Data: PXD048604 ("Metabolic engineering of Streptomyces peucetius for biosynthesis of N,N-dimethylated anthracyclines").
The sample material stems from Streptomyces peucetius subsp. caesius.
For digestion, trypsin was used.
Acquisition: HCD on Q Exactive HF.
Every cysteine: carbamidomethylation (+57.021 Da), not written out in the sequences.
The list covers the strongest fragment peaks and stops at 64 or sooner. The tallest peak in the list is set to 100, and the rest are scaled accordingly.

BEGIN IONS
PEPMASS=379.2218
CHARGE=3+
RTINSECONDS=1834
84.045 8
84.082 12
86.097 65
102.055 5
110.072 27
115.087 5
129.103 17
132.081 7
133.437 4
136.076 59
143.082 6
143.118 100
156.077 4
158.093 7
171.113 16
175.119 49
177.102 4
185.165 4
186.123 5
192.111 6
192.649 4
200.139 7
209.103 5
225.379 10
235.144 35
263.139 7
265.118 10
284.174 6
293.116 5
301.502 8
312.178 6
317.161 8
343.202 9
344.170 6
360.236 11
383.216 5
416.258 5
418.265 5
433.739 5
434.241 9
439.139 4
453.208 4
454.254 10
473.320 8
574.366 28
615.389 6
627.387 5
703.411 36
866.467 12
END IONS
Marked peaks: 84.05 -> immonium E-H2O, 84.08 -> immonium K-NH3, 86.10 -> immonium L/I, 102.06 -> immonium E, 136.08 -> immonium Y, 143.12 -> a_2, 158.09 -> y_1-NH3, 171.11 -> b_2, 175.12 -> y_1, 186.12 -> int(GK), 235.14 -> int(VY-CO), 263.14 -> int(VY), 265.12 -> int(YE-CO), 293.12 -> int(YE), 360.24 -> y_3, 433.74 -> y_7(2+), 473.32 -> y_4, 574.37 -> y_5, 703.41 -> y_6, 866.47 -> y_7
Candidates, best first:
  GIVYETIGKR (confident)
Elemental formula: C51H86N14O15 | Calculated mass: 1134.6397 Da | Precursor error: +3.4 ppm | Share of listed intensity explained: 70% | Cleavages seen: 7 of 9 | Source protein: ATP synthase subunit a (atpB, A0ABY6IEW8) | Order not shown by the fragments: G1-I2, G8-K9